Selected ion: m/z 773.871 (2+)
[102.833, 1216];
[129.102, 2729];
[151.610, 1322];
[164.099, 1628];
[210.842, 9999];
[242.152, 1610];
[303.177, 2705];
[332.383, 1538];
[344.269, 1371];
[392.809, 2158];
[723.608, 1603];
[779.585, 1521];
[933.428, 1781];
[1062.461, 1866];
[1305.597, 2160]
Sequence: IQDKESDAIEDGAR - highly likely
Formula: C62H103N19O27
Calculated mass: 1545.7271 Da
Share of listed intensity explained: 29%
Backbone bonds with an ion: 4 of 13
From protein: Uncharacterized protein YwjG (ywjG, P06629)
Residues: 16-29
Protein's organism: Bacillus subtilis
Matched peaks: [(303.177, "y3"), (933.428, "y9"), (1062.461, "y10"), (1305.597, "y12"), (242.152, "b2")]

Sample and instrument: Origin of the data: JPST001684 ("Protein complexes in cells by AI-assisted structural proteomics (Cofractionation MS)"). Species of origin: Bacillus subtilis subsp. subtilis str. 168. The sample: strain: 168. Digested with trypsin. Analysis was carried out on Q Exactive.